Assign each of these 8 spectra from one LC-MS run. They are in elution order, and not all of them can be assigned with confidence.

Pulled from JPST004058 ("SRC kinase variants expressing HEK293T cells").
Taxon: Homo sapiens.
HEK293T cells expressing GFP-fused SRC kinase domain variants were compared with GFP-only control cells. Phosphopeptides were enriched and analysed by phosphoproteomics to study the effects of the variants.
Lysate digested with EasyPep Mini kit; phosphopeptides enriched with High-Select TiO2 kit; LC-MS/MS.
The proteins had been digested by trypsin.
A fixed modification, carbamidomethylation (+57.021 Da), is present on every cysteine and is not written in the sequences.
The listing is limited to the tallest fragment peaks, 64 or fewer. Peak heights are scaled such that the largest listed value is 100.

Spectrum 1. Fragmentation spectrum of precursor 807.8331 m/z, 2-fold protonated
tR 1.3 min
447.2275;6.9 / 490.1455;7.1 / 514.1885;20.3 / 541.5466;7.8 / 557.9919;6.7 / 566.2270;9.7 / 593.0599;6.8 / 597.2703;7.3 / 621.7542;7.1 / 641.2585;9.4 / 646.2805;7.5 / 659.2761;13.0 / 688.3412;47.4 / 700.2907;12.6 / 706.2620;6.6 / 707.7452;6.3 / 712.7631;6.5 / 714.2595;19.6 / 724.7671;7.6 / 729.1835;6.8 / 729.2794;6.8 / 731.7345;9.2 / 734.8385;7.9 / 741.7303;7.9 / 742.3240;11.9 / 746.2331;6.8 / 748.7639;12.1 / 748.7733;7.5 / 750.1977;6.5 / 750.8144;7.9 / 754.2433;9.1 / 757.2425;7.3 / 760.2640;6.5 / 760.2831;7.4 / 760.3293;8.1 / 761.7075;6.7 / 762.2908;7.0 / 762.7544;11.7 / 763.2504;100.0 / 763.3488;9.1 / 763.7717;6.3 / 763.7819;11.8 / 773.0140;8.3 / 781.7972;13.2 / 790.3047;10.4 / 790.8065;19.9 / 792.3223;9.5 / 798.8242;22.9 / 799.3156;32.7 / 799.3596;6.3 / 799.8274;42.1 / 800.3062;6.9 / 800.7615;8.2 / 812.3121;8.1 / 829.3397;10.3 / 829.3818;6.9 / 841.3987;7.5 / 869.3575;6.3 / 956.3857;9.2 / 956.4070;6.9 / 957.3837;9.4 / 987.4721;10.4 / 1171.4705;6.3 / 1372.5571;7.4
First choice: QNSNSQST[+79.9663]PGSSGQR (0.90)
Monoisotopic mass: 1613.6431 Da
Assignments:
447.2275;6.9 y4 / 490.1455;7.1 none / 514.1885;20.3 b5-17 / 541.5466;7.8 none / 557.9919;6.7 none / 566.2270;9.7 none / 593.0599;6.8 none / 597.2703;7.3 none / 621.7542;7.1 none / 641.2585;9.4 b6-18 / 646.2805;7.5 none / 659.2761;13.0 b6 / 688.3412;47.4 y7 / 700.2907;12.6 none / 706.2620;6.6 none / 707.7452;6.3 none / 712.7631;6.5 none / 714.2595;19.6 none / 724.7671;7.6 none / 729.1835;6.8 none / 729.2794;6.8 b7-17 / 731.7345;9.2 none / 734.8385;7.9 none / 741.7303;7.9 none / 742.3240;11.9 none / 746.2331;6.8 none / 748.7639;12.1 none / 748.7733;7.5 none / 750.1977;6.5 none / 750.8144;7.9 none / 754.2433;9.1 none / 757.2425;7.3 none / 760.2640;6.5 none / 760.2831;7.4 none / 760.3293;8.1 none / 761.7075;6.7 none / 762.2908;7.0 none / 762.7544;11.7 none / 763.2504;100.0 none / 763.3488;9.1 none / 763.7717;6.3 none / 763.7819;11.8 none / 773.0140;8.3 none / 781.7972;13.2 none / 790.3047;10.4 none / 790.8065;19.9 none / 792.3223;9.5 none / 798.8242;22.9 p-18^2 / 799.3156;32.7 p-17^2 / 799.3596;6.3 none / 799.8274;42.1 none / 800.3062;6.9 none / 800.7615;8.2 none / 812.3121;8.1 none / 829.3397;10.3 b8-98 / 829.3818;6.9 none / 841.3987;7.5 none / 869.3575;6.3 y8 / 956.3857;9.2 y9 / 956.4070;6.9 none / 957.3837;9.4 y9+i / 987.4721;10.4 none / 1171.4705;6.3 y11 / 1372.5571;7.4 y13

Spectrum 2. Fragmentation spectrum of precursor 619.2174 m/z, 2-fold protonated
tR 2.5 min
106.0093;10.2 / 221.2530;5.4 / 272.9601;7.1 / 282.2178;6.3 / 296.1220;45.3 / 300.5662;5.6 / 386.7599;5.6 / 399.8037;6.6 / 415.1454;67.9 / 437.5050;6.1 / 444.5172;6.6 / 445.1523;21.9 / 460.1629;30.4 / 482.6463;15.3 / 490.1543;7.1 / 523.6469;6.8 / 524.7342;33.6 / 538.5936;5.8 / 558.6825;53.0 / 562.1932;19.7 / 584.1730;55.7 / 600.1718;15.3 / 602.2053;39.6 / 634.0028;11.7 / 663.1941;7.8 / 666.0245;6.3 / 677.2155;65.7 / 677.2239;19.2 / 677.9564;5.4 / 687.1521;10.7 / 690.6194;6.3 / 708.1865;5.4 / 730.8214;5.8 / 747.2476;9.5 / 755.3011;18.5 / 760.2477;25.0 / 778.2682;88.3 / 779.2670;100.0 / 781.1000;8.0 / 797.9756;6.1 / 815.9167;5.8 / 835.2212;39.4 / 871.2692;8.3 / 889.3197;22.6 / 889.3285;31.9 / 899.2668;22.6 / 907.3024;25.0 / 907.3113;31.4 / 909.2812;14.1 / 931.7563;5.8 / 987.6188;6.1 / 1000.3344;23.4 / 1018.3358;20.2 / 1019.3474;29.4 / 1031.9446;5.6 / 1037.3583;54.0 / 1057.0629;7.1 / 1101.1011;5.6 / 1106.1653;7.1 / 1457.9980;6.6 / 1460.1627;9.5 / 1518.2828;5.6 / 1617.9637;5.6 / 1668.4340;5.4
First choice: SNEETDDY[+79.9663]GK (0.90)
Monoisotopic mass: 1236.4184 Da
Assignments:
106.0093;10.2 none / 221.2530;5.4 none / 272.9601;7.1 none / 282.2178;6.3 none / 296.1220;45.3 none / 300.5662;5.6 none / 386.7599;5.6 none / 399.8037;6.6 none / 415.1454;67.9 none / 437.5050;6.1 none / 444.5172;6.6 none / 445.1523;21.9 y7-18^2 / 460.1629;30.4 none / 482.6463;15.3 none / 490.1543;7.1 none / 523.6469;6.8 none / 524.7342;33.6 none / 538.5936;5.8 none / 558.6825;53.0 none / 562.1932;19.7 y4 / 584.1730;55.7 none / 600.1718;15.3 none / 602.2053;39.6 none / 634.0028;11.7 none / 663.1941;7.8 none / 666.0245;6.3 none / 677.2155;65.7 y5 / 677.2239;19.2 none / 677.9564;5.4 none / 687.1521;10.7 none / 690.6194;6.3 none / 708.1865;5.4 none / 730.8214;5.8 none / 747.2476;9.5 none / 755.3011;18.5 none / 760.2477;25.0 none / 778.2682;88.3 y6 / 779.2670;100.0 none / 781.1000;8.0 none / 797.9756;6.1 none / 815.9167;5.8 none / 835.2212;39.4 none / 871.2692;8.3 none / 889.3197;22.6 none / 889.3285;31.9 none / 899.2668;22.6 none / 907.3024;25.0 none / 907.3113;31.4 y7 / 909.2812;14.1 none / 931.7563;5.8 none / 987.6188;6.1 none / 1000.3344;23.4 none / 1018.3358;20.2 y8-18 / 1019.3474;29.4 none / 1031.9446;5.6 none / 1037.3583;54.0 none / 1057.0629;7.1 none / 1101.1011;5.6 none / 1106.1653;7.1 none / 1457.9980;6.6 none / 1460.1627;9.5 none / 1518.2828;5.6 none / 1617.9637;5.6 none / 1668.4340;5.4 none

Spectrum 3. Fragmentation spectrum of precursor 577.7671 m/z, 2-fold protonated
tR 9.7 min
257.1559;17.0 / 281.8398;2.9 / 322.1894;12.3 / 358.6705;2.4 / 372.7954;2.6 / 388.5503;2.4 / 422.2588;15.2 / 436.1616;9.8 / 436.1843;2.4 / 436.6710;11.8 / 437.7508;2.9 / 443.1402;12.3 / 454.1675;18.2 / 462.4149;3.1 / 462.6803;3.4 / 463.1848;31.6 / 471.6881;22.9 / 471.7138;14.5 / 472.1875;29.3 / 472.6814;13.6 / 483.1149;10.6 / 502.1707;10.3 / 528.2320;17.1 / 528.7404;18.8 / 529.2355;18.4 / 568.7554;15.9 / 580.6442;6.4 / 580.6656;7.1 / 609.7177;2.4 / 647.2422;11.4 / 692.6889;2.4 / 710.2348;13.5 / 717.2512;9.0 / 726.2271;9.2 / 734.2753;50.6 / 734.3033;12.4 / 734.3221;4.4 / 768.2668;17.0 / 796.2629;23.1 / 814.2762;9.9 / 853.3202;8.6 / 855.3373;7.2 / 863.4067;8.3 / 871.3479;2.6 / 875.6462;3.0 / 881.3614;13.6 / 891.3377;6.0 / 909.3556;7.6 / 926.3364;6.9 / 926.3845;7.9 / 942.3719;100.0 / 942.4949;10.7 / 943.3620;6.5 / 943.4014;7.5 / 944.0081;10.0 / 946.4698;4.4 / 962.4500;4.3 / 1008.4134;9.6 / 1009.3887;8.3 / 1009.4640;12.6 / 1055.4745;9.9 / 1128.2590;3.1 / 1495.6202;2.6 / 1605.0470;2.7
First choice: VIAHSEY[+79.9663]QK (0.99)
Monoisotopic mass: 1153.5169 Da
Assignments:
257.1559;17.0 none / 281.8398;2.9 none / 322.1894;12.3 internal IAH / 358.6705;2.4 none / 372.7954;2.6 none / 388.5503;2.4 none / 422.2588;15.2 none / 436.1616;9.8 none / 436.1843;2.4 none / 436.6710;11.8 none / 437.7508;2.9 none / 443.1402;12.3 none / 454.1675;18.2 none / 462.4149;3.1 none / 462.6803;3.4 y7-18^2 / 463.1848;31.6 none / 471.6881;22.9 y7^2 / 471.7138;14.5 none / 472.1875;29.3 none / 472.6814;13.6 none / 483.1149;10.6 none / 502.1707;10.3 none / 528.2320;17.1 y8^2 / 528.7404;18.8 none / 529.2355;18.4 none / 568.7554;15.9 p-18^2 / 580.6442;6.4 none / 580.6656;7.1 none / 609.7177;2.4 none / 647.2422;11.4 y4 / 692.6889;2.4 none / 710.2348;13.5 none / 717.2512;9.0 y5-17 / 726.2271;9.2 none / 734.2753;50.6 y5 / 734.3033;12.4 none / 734.3221;4.4 none / 768.2668;17.0 none / 796.2629;23.1 none / 814.2762;9.9 none / 853.3202;8.6 y6-18 / 855.3373;7.2 none / 863.4067;8.3 none / 871.3479;2.6 y6 / 875.6462;3.0 none / 881.3614;13.6 none / 891.3377;6.0 none / 909.3556;7.6 none / 926.3364;6.9 none / 926.3845;7.9 none / 942.3719;100.0 y7 / 942.4949;10.7 none / 943.3620;6.5 none / 943.4014;7.5 none / 944.0081;10.0 none / 946.4698;4.4 none / 962.4500;4.3 none / 1008.4134;9.6 b8 / 1009.3887;8.3 none / 1009.4640;12.6 none / 1055.4745;9.9 none / 1128.2590;3.1 none / 1495.6202;2.6 none / 1605.0470;2.7 none

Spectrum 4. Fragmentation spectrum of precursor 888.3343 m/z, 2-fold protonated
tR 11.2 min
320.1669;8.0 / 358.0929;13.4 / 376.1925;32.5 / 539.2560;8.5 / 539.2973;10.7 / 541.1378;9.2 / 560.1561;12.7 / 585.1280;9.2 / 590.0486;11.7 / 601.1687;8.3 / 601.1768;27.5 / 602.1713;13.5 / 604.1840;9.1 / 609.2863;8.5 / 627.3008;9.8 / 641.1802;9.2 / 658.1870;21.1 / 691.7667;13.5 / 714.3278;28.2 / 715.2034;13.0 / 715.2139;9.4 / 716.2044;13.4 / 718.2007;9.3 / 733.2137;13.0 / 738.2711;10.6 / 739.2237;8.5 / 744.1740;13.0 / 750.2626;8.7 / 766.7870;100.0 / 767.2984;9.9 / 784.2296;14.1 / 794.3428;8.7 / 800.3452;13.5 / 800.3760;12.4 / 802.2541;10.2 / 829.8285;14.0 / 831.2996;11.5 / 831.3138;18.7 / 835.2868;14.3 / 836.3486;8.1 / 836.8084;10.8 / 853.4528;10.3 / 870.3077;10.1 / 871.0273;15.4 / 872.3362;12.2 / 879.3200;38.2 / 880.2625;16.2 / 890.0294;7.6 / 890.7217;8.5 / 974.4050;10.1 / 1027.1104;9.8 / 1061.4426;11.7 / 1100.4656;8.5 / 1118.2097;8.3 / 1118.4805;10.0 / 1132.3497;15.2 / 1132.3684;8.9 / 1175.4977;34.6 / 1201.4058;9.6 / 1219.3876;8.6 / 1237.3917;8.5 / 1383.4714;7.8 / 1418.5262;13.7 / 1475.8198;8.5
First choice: NQGGY[+79.9663]GGSSSSSSYGSGR as its M+1 isotope (0.90)
Monoisotopic mass: 1773.6591 Da
Assignments:
320.1669;8.0 none / 358.0929;13.4 none / 376.1925;32.5 y4 / 539.2560;8.5 y5 / 539.2973;10.7 none / 541.1378;9.2 none / 560.1561;12.7 none / 585.1280;9.2 none / 590.0486;11.7 none / 601.1687;8.3 none / 601.1768;27.5 none / 602.1713;13.5 none / 604.1840;9.1 none / 609.2863;8.5 none / 627.3008;9.8 none / 641.1802;9.2 none / 658.1870;21.1 none / 691.7667;13.5 none / 714.3278;28.2 none / 715.2034;13.0 none / 715.2139;9.4 none / 716.2044;13.4 none / 718.2007;9.3 none / 733.2137;13.0 none / 738.2711;10.6 y15^2 / 739.2237;8.5 none / 744.1740;13.0 none / 750.2626;8.7 none / 766.7870;100.0 y16^2 / 767.2984;9.9 none / 784.2296;14.1 b8-17 / 794.3428;8.7 none / 800.3452;13.5 y8 / 800.3760;12.4 none / 802.2541;10.2 none / 829.8285;14.0 none / 831.2996;11.5 none / 831.3138;18.7 none / 835.2868;14.3 none / 836.3486;8.1 none / 836.8084;10.8 none / 853.4528;10.3 none / 870.3077;10.1 none / 871.0273;15.4 none / 872.3362;12.2 none / 879.3200;38.2 p-17^2 / 880.2625;16.2 none / 890.0294;7.6 none / 890.7217;8.5 none / 974.4050;10.1 y10 / 1027.1104;9.8 none / 1061.4426;11.7 y11 / 1100.4656;8.5 y12-18 / 1118.2097;8.3 none / 1118.4805;10.0 y12 / 1132.3497;15.2 b12-17 / 1132.3684;8.9 none / 1175.4977;34.6 y13 / 1201.4058;9.6 none / 1219.3876;8.6 b13-17 / 1237.3917;8.5 none / 1383.4714;7.8 none / 1418.5262;13.7 y14 / 1475.8198;8.5 none

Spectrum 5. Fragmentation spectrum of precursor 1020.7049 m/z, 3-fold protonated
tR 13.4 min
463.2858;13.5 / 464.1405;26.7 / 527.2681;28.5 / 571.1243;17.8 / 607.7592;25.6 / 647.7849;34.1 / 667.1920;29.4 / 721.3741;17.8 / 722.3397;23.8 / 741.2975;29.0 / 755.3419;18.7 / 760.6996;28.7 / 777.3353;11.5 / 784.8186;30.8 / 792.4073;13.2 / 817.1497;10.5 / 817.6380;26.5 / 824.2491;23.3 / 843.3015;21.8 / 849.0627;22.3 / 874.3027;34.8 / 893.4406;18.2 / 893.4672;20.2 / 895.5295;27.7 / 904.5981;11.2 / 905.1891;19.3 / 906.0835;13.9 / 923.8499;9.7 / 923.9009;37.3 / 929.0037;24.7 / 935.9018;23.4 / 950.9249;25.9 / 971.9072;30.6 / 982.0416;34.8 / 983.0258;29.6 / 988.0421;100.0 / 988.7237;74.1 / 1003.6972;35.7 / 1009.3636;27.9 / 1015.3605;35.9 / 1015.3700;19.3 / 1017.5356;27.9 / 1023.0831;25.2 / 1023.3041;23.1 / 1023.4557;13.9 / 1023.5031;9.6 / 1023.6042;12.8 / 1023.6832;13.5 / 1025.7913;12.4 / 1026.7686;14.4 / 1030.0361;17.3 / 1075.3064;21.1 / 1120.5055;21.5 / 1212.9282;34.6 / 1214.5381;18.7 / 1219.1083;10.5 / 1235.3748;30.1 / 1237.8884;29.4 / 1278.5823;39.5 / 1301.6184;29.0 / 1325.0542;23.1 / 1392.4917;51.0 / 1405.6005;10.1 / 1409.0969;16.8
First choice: NYAES[+79.9663]DHSEDEDNDNNS[+79.9663]ATAEESTKK (0.15); or NY[+79.9663]AES[+79.9663]DHSEDEDNDNNSATAEESTKK (0.15); or NY[+79.9663]AESDHSEDEDNDNNS[+79.9663]ATAEESTKK (0.10); or NY[+79.9663]AESDHS[+79.9663]EDEDNDNNSATAEESTKK (0.05)
These differ only in where the modification sits.
Assignments (first sequence):
463.2858;13.5 y4 / 464.1405;26.7 none / 527.2681;28.5 none / 571.1243;17.8 none / 607.7592;25.6 none / 647.7849;34.1 none / 667.1920;29.4 none / 721.3741;17.8 y6 / 722.3397;23.8 none / 741.2975;29.0 none / 755.3419;18.7 none / 760.6996;28.7 none / 777.3353;11.5 none / 784.8186;30.8 none / 792.4073;13.2 y7 / 817.1497;10.5 none / 817.6380;26.5 none / 824.2491;23.3 none / 843.3015;21.8 none / 849.0627;22.3 none / 874.3027;34.8 none / 893.4406;18.2 none / 893.4672;20.2 y8 / 895.5295;27.7 none / 904.5981;11.2 none / 905.1891;19.3 none / 906.0835;13.9 none / 923.8499;9.7 none / 923.9009;37.3 none / 929.0037;24.7 none / 935.9018;23.4 none / 950.9249;25.9 none / 971.9072;30.6 none / 982.0416;34.8 none / 983.0258;29.6 none / 988.0421;100.0 p-98^3 / 988.7237;74.1 none / 1003.6972;35.7 none / 1009.3636;27.9 none / 1015.3605;35.9 none / 1015.3700;19.3 b9-98 / 1017.5356;27.9 none / 1023.0831;25.2 none / 1023.3041;23.1 none / 1023.4557;13.9 none / 1023.5031;9.6 none / 1023.6042;12.8 none / 1023.6832;13.5 none / 1025.7913;12.4 none / 1026.7686;14.4 none / 1030.0361;17.3 none / 1075.3064;21.1 b18-18^2 / 1120.5055;21.5 none / 1212.9282;34.6 none / 1214.5381;18.7 none / 1219.1083;10.5 none / 1235.3748;30.1 none / 1237.8884;29.4 none / 1278.5823;39.5 none / 1301.6184;29.0 none / 1325.0542;23.1 none / 1392.4917;51.0 none / 1405.6005;10.1 none / 1409.0969;16.8 none

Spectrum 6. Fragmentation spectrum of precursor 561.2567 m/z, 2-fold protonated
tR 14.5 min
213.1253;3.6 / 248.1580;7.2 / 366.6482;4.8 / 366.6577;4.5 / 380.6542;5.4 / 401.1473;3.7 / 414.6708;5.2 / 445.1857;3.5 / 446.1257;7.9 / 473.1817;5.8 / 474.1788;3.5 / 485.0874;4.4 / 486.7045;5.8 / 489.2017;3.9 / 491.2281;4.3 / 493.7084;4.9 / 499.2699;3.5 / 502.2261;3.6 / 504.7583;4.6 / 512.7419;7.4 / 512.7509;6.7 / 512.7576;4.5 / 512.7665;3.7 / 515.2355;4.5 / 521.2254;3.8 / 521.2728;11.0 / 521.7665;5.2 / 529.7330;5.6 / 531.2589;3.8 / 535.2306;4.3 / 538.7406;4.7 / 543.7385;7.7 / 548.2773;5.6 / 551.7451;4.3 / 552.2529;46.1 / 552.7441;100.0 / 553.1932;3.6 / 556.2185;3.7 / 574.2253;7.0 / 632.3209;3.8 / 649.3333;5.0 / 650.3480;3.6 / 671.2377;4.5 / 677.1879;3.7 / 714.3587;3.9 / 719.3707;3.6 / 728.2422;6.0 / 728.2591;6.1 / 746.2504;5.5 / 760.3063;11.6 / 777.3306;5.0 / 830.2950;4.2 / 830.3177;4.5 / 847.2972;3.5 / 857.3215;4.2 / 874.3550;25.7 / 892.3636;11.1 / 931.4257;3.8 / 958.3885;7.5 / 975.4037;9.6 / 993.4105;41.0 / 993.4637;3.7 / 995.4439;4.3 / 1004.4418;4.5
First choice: KTY[+79.9663]TWNTK (0.99)
Monoisotopic mass: 1120.4954 Da
Assignments:
213.1253;3.6 b2-17 / 248.1580;7.2 y2 / 366.6482;4.8 none / 366.6577;4.5 none / 380.6542;5.4 b5^2 / 401.1473;3.7 none / 414.6708;5.2 none / 445.1857;3.5 a3 / 446.1257;7.9 none / 473.1817;5.8 b3 / 474.1788;3.5 none / 485.0874;4.4 none / 486.7045;5.8 none / 489.2017;3.9 none / 491.2281;4.3 none / 493.7084;4.9 none / 499.2699;3.5 none / 502.2261;3.6 none / 504.7583;4.6 none / 512.7419;7.4 none / 512.7509;6.7 none / 512.7576;4.5 none / 512.7665;3.7 none / 515.2355;4.5 none / 521.2254;3.8 none / 521.2728;11.0 none / 521.7665;5.2 none / 529.7330;5.6 none / 531.2589;3.8 y4-17 / 535.2306;4.3 none / 538.7406;4.7 none / 543.7385;7.7 none / 548.2773;5.6 y4 / 551.7451;4.3 none / 552.2529;46.1 p-18^2 / 552.7441;100.0 p-17^2 / 553.1932;3.6 none / 556.2185;3.7 b4-18 / 574.2253;7.0 b4 / 632.3209;3.8 none / 649.3333;5.0 y5 / 650.3480;3.6 none / 671.2377;4.5 none / 677.1879;3.7 none / 714.3587;3.9 none / 719.3707;3.6 none / 728.2422;6.0 none / 728.2591;6.1 none / 746.2504;5.5 none / 760.3063;11.6 b5 / 777.3306;5.0 none / 830.2950;4.2 none / 830.3177;4.5 none / 847.2972;3.5 none / 857.3215;4.2 b6-17 / 874.3550;25.7 b6 / 892.3636;11.1 y6 / 931.4257;3.8 none / 958.3885;7.5 b7-17 / 975.4037;9.6 b7 / 993.4105;41.0 y7 / 993.4637;3.7 none / 995.4439;4.3 none / 1004.4418;4.5 none

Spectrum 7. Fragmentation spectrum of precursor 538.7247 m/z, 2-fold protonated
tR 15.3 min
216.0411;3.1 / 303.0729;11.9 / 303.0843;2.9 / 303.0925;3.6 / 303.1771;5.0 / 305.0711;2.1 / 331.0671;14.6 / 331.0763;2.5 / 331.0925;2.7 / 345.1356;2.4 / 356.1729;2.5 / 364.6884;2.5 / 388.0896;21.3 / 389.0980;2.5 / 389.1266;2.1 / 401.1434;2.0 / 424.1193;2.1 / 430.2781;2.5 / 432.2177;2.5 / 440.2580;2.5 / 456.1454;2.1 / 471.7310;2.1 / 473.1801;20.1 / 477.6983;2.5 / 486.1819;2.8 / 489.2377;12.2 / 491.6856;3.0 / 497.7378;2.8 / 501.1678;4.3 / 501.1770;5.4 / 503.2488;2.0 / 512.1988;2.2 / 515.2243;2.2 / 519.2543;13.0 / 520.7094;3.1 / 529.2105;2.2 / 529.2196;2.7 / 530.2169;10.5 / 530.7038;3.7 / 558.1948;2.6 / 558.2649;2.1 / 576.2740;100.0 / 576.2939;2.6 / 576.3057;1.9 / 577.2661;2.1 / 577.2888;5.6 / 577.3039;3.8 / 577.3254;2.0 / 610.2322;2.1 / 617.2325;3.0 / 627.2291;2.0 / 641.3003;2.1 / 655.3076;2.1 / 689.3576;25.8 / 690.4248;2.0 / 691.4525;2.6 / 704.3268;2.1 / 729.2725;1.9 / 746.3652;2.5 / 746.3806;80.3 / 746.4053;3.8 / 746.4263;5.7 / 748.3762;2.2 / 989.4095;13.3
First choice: SY[+79.9663]GLGSEQR (0.99)
Monoisotopic mass: 1075.4336 Da
Assignments:
216.0411;3.1 immonium Y(ph) / 303.0729;11.9 a2 / 303.0843;2.9 none / 303.0925;3.6 none / 303.1771;5.0 y2 / 305.0711;2.1 none / 331.0671;14.6 b2 / 331.0763;2.5 none / 331.0925;2.7 none / 345.1356;2.4 none / 356.1729;2.5 none / 364.6884;2.5 y7-18^2 / 388.0896;21.3 b3 / 389.0980;2.5 none / 389.1266;2.1 none / 401.1434;2.0 none / 424.1193;2.1 none / 430.2781;2.5 none / 432.2177;2.5 y3 / 440.2580;2.5 none / 456.1454;2.1 none / 471.7310;2.1 none / 473.1801;20.1 a4 / 477.6983;2.5 none / 486.1819;2.8 none / 489.2377;12.2 none / 491.6856;3.0 none / 497.7378;2.8 none / 501.1678;4.3 none / 501.1770;5.4 b4 / 503.2488;2.0 none / 512.1988;2.2 none / 515.2243;2.2 none / 519.2543;13.0 y4 / 520.7094;3.1 none / 529.2105;2.2 none / 529.2196;2.7 none / 530.2169;10.5 p-17^2 / 530.7038;3.7 none / 558.1948;2.6 b5 / 558.2649;2.1 y5-18 / 576.2740;100.0 y5 / 576.2939;2.6 none / 576.3057;1.9 none / 577.2661;2.1 none / 577.2888;5.6 none / 577.3039;3.8 none / 577.3254;2.0 none / 610.2322;2.1 none / 617.2325;3.0 none / 627.2291;2.0 none / 641.3003;2.1 none / 655.3076;2.1 none / 689.3576;25.8 y6 / 690.4248;2.0 none / 691.4525;2.6 none / 704.3268;2.1 none / 729.2725;1.9 none / 746.3652;2.5 none / 746.3806;80.3 y7 / 746.4053;3.8 none / 746.4263;5.7 none / 748.3762;2.2 none / 989.4095;13.3 y8

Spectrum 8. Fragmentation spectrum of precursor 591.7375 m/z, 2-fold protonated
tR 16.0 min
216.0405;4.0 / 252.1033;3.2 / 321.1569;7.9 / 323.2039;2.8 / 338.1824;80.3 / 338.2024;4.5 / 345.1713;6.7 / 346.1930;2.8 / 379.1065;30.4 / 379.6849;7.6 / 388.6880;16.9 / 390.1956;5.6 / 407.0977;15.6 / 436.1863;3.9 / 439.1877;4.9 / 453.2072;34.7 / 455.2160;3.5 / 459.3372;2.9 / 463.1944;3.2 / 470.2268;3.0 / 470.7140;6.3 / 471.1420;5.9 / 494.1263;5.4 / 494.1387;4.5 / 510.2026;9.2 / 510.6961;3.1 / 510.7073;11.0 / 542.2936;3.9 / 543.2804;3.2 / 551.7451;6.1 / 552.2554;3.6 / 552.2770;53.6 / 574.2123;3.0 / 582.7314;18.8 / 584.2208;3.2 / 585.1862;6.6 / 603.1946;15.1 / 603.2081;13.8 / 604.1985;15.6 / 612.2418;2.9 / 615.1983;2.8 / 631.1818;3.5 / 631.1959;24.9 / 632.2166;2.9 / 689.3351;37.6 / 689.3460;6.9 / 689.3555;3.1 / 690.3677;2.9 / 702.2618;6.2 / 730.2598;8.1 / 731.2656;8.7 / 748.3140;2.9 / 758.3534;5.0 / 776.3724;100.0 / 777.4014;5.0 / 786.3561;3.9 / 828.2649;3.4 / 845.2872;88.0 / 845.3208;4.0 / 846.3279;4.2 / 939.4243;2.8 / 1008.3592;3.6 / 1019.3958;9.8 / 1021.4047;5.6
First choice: YY[+79.9663]SHVDYR (0.65); or Y[+79.9663]YSHVDYR (0.30)
These differ only in where the modification sits.
Assignments (first sequence):
216.0405;4.0 immonium Y(ph) / 252.1033;3.2 none / 321.1569;7.9 y2-17 / 323.2039;2.8 none / 338.1824;80.3 y2 / 338.2024;4.5 none / 345.1713;6.7 y5^2 / 346.1930;2.8 none / 379.1065;30.4 a2 / 379.6849;7.6 y6-18^2 / 388.6880;16.9 y6^2 / 390.1956;5.6 none / 407.0977;15.6 b2 / 436.1863;3.9 y3-17 / 439.1877;4.9 none / 453.2072;34.7 y3 / 455.2160;3.5 none / 459.3372;2.9 none / 463.1944;3.2 none / 470.2268;3.0 none / 470.7140;6.3 none / 471.1420;5.9 none / 494.1263;5.4 b3 / 494.1387;4.5 none / 510.2026;9.2 y7^2 / 510.6961;3.1 none / 510.7073;11.0 y7^2+i / 542.2936;3.9 none / 543.2804;3.2 none / 551.7451;6.1 none / 552.2554;3.6 none / 552.2770;53.6 y4 / 574.2123;3.0 none / 582.7314;18.8 p-18^2 / 584.2208;3.2 none / 585.1862;6.6 none / 603.1946;15.1 a4 / 603.2081;13.8 none / 604.1985;15.6 none / 612.2418;2.9 none / 615.1983;2.8 none / 631.1818;3.5 none / 631.1959;24.9 b4 / 632.2166;2.9 none / 689.3351;37.6 y5 / 689.3460;6.9 none / 689.3555;3.1 none / 690.3677;2.9 none / 702.2618;6.2 a5 / 730.2598;8.1 b5 / 731.2656;8.7 none / 748.3140;2.9 none / 758.3534;5.0 y6-18 / 776.3724;100.0 y6 / 777.4014;5.0 none / 786.3561;3.9 none / 828.2649;3.4 none / 845.2872;88.0 b6 / 845.3208;4.0 none / 846.3279;4.2 none / 939.4243;2.8 none / 1008.3592;3.6 b7 / 1019.3958;9.8 y7 / 1021.4047;5.6 none